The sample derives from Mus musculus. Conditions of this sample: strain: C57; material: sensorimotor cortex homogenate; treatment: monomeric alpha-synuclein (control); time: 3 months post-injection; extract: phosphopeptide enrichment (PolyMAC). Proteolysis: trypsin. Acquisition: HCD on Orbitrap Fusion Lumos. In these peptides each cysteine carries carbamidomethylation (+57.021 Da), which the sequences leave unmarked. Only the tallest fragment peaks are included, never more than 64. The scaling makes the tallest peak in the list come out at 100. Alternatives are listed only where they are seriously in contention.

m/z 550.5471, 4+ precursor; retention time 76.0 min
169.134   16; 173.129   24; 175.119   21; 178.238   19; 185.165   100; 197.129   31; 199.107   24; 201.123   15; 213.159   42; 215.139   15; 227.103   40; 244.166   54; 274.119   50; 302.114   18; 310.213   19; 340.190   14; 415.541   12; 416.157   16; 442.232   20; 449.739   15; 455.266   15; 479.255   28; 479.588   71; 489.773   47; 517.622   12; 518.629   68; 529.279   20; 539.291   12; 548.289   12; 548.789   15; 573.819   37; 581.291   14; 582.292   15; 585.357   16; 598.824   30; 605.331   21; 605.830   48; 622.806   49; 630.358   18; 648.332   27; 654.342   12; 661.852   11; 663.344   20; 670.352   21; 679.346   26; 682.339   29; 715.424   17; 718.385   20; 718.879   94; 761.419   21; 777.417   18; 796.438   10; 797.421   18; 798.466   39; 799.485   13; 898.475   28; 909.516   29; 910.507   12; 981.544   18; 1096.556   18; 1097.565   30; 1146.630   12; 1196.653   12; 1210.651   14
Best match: TVFAGAVPVLPAS[+79.9663]PPPKDSLR (strong)
Modified residues: phosphorylation on S13
Molecular formula: C98H160N25O30P
Explained intensity: 23%
Bonds covered: 6 of 20
Protein: Epidermal growth factor receptor substrate 15-like 1 (Eps15l1, Q60902)
Location: 217-237
Species: Mus musculus
Order not fixed by the main ion series: T1-V2, F3-V7, P8-V9, P11-S13, P14-L20
Peak annotations:
169.134   16 <none>; 173.129   24 <a2>; 175.119   21 <y1>; 178.238   19 <none>; 185.165   100 <none>; 197.129   31 <none>; 199.107   24 <none>; 201.123   15 <b2>; 213.159   42 <none>; 215.139   15 <none>; 227.103   40 <none>; 244.166   54 <none>; 274.119   50 <none>; 302.114   18 <none>; 310.213   19 <internal PVL>; 340.190   14 <none>; 415.541   12 <y11^3>; 416.157   16 <none>; 442.232   20 <none>; 449.739   15 <none>; 455.266   15 <y8^2>; 479.255   28 <none>; 479.588   71 <none>; 489.773   47 <y9-H3PO4^2>; 517.622   12 <none>; 518.629   68 <none>; 529.279   20 <b6-H2O>; 539.291   12 <none>; 548.289   12 <none>; 548.789   15 <none>; 573.819   37 <y11-H3PO4^2>; 581.291   14 <none>; 582.292   15 <none>; 585.357   16 <none>; 598.824   30 <none>; 605.331   21 <none>; 605.830   48 <none>; 622.806   49 <y11^2>; 630.358   18 <y12-H3PO4^2>; 648.332   27 <none>; 654.342   12 <none>; 661.852   11 <none>; 663.344   20 <none>; 670.352   21 <y12-H2O^2>; 679.346   26 <y12^2>; 682.339   29 <none>; 715.424   17 <none>; 718.385   20 <none>; 718.879   94 <none>; 761.419   21 <none>; 777.417   18 <y14^2>; 796.438   10 <none>; 797.421   18 <none>; 798.466   39 <none>; 799.485   13 <none>; 898.475   28 <none>; 909.516   29 <y8>; 910.507   12 <none>; 981.544   18 <none>; 1096.556   18 <none>; 1097.565   30 <none>; 1146.630   12 <y11-H3PO4>; 1196.653   12 <none>; 1210.651   14 <none>
Further peaks fit a co-eluting peptide: LVLEVAQHLGESTVR, charge 3, m/z 550.98; its peaks: 213.159: b2; 648.332: y6; 761.419: y7; 898.475: y8; 1097.565: y10